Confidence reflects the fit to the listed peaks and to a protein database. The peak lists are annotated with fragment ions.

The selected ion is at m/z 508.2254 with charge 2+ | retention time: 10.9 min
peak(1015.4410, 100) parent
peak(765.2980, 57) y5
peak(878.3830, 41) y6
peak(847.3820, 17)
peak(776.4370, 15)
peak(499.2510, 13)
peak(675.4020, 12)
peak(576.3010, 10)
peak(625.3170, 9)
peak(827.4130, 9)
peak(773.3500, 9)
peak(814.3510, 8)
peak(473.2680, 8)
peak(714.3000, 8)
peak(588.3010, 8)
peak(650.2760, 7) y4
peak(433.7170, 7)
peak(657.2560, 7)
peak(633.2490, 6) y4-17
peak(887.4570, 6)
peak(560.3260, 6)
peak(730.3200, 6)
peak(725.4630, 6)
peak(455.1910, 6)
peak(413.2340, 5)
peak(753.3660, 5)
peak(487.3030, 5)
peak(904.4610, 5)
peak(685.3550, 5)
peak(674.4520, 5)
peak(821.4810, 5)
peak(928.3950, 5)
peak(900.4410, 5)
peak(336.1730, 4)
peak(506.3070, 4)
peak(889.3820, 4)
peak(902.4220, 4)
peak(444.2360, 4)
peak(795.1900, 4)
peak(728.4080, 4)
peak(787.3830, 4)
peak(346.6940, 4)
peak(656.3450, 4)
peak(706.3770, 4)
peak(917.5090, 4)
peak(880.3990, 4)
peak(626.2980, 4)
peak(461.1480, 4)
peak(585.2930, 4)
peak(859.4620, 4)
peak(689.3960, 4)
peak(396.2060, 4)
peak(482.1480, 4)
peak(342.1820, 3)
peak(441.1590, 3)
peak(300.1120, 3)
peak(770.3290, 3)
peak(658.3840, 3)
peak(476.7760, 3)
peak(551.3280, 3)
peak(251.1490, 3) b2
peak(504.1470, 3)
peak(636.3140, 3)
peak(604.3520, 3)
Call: HLDWC[+57.0215]ER
Est. probability: 0.80
Could also be: something else (0.20)
Precursor neutral mass: 1014.436 Da

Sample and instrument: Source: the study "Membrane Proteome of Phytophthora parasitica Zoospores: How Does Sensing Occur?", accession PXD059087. The sample was taken from Phytophthora nicotianae. Flagella and cell bodies separated, membrane proteins enriched (Mem-PER kit), SDS-PAGE gel bands trypsin-digested, C18 desalted; nanoElute C18 Aurora column, timsTOF Pro, positive DDA-PASEF, PEAKS label-free quantification. Sample details: material: zoospore cell body membrane fraction; time: zoospore stage; medium: V8 liquid medium, then 2% water agar for 7 days, zoospores released in water; extract: membrane-enriched (Mem-PER), SDS-PAGE gel band in-gel tryptic digest. The protease here was trypsin. Acquisition instrument: timsTOF Pro.